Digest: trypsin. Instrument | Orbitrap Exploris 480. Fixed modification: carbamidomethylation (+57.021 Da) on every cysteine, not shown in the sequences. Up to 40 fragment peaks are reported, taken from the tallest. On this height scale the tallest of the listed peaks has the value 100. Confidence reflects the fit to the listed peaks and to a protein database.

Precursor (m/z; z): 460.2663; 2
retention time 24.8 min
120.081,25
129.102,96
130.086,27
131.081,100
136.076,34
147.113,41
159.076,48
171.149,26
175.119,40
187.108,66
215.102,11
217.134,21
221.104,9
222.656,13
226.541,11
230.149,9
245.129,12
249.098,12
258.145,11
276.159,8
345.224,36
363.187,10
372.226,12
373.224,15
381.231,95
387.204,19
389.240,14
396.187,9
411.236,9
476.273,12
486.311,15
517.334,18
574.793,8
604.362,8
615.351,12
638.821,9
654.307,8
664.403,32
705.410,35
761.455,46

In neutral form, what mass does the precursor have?
It is 918.518 Da, since (m/z − 1.00728) × 2 gives that value.

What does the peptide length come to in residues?
A total of 8 residues.

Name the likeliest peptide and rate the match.
#1 SAPFKIEK: almost certain, 99%

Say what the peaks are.
147.113 = y1, 389.240 = y3, 517.334 = y4, 664.403 = y5, 761.455 = y6, 381.231 = y6++, 159.076 = b2, 129.102 = y1-H2O, 130.086 = y1-NH3, 258.145 = y2-H2O, 372.226 = y6-H2O++, 131.081 = a2, 217.134 = int PF-CO, 245.129 = int PF, 373.224 = int PFK, 486.311 = int PFKI, 615.351 = int PFKIE, 120.081 = imm F

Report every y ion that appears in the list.
y1, y3, y4, y5 and y6.

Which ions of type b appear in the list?
b2.

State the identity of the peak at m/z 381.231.
The ion y6++ accounts for m/z 381.231: the last 6 residues (PFKIEK), charge 2+.

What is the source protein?
Uncharacterized protein (Ferpe_0362, H9UAF9), residues 57 to 64.